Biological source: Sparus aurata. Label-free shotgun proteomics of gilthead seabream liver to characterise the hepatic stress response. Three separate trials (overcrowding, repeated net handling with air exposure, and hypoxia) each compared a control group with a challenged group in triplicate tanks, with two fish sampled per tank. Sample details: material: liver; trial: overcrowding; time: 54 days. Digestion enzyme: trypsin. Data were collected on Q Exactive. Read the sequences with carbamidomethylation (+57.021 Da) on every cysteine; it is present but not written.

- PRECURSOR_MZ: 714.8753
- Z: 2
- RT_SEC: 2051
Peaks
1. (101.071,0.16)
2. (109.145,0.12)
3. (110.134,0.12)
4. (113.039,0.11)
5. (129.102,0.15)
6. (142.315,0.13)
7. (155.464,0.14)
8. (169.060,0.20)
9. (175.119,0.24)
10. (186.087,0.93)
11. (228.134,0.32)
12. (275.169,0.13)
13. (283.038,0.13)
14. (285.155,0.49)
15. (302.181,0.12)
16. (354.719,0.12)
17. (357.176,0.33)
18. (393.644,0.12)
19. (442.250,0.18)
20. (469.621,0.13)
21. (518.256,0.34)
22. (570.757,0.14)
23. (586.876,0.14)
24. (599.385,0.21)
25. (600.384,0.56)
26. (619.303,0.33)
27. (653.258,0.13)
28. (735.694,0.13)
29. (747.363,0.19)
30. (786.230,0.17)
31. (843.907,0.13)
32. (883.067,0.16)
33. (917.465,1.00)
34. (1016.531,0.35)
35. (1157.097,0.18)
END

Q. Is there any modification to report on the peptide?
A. No, nothing to report.

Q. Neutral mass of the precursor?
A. 1427.736 Da. Working: subtract the proton mass 1.00728 from the m/z, then multiply by 2.

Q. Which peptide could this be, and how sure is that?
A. ANVQVGLQTGQGEK (0.99)

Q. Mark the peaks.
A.
mz,ion
518.256,y5
619.303,y6
747.363,y7
917.465,y9
1016.531,y10
186.087,b2
285.155,b3
129.102,y1-H2O
169.060,b2-NH3
228.134,internal-VQ
101.071,imm Q